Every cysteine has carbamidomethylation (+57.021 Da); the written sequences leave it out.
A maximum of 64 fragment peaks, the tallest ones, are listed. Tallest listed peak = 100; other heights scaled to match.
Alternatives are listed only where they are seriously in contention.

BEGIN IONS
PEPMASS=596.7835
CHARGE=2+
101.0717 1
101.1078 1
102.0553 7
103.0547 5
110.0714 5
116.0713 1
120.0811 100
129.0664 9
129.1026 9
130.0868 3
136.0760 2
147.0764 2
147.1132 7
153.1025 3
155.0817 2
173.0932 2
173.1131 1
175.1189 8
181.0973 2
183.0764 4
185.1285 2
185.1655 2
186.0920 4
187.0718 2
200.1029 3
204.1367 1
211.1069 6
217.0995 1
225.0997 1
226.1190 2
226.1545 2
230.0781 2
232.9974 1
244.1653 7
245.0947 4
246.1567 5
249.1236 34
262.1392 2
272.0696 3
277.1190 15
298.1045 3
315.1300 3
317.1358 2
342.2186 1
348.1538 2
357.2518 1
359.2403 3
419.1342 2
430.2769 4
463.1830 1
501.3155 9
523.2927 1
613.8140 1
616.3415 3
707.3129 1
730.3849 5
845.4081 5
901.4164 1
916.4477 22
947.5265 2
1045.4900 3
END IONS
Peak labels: 175.1189: y1, 246.1567: y2, 359.2403: y3, 430.2769: y4, 501.3155: y5, 616.3415: y6, 730.3849: y7, 845.4081: y8, 916.4477: y9, 1045.4900: y10, 277.1190: b2, 348.1538: b3, 463.1830: b4, 249.1236: a2, 185.1285: AL internal, 187.0718: AD internal, 230.0781: DN internal, 102.0553: imm(E), 120.0811: imm(F)
Candidate sequences:
  FEADNDAALAR 99%
Modifications: none; Elemental formula: C50H77N15O19; Precursor error: +0.4 ppm; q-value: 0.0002; Neutral mass: 1191.552 Da; Order taken from the database: none

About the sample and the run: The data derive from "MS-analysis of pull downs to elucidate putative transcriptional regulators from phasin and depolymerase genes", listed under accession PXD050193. This one is from Cupriavidus necator H16. The sample: strain: Re2058/pCB113 (derived from H16); material: promoter pull-down eluate from crude protein extract; medium: mineral salts medium with canola oil and urea; treatment: promoter DNA pull-down. The digest was prepared with trypsin. MS used: Q Exactive HF. Fragments with a clear isotope pattern were recalculated as singly charged ions.